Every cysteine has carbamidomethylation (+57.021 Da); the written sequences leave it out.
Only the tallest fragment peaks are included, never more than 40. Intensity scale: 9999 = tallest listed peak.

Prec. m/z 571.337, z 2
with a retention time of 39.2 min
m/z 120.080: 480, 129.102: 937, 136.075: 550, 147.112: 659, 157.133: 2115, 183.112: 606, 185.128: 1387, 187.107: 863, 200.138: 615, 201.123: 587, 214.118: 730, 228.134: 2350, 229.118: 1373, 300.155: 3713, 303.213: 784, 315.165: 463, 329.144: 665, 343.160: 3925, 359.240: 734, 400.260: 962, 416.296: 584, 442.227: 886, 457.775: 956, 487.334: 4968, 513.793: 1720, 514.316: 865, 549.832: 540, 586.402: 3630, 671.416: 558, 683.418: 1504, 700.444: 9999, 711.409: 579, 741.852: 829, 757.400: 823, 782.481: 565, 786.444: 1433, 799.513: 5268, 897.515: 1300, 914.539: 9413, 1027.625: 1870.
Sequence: [Carbamyl]-ALDVNVALRK
Assignment confidence: secure, 99%
Other candidates: none in contention
PTMs: carbamylation on the N-terminus | Monoisotopic mass: 1140.6615 Da | Share of listed intensity explained: 82% | Bonds covered: 9 of 9 | Protein match: Retinol-binding protein 1 (RBP1, P09455) | Protein's organism: Homo sapiens | Stretches of unproven order: none
Ion assignments:
129.102	y1-H2O+
147.112	y1+
157.133	internal AL-CO
185.128	internal AL
200.138	a2+
201.123	internal LD-CO
214.118	internal VN
228.134	b2+
229.118	internal LD
303.213	y2+
315.165	a3+
329.144	internal DVN
343.160	b3+
400.260	y7++
416.296	y3+
442.227	b4+
457.775	y8++
487.334	y4+
514.316	y9++
586.402	y5+
683.418	y6-NH3+
700.444	y6+
782.481	y7-NH3+
799.513	y7+
897.515	y8-NH3+
914.539	y8+
1027.625	y9+

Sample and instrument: In terms of species, the sample is from Homo sapiens. Conditions of this sample: clinical group: histologically normal; time: fetal; material: testis; extract: basic reversed-phase peptide fractionation; method: basic reversed-phase fractionation, LTQ Orbitrap Elite; fraction: 07. enzyme=trypsin. MS2 fragmentation method: HCD.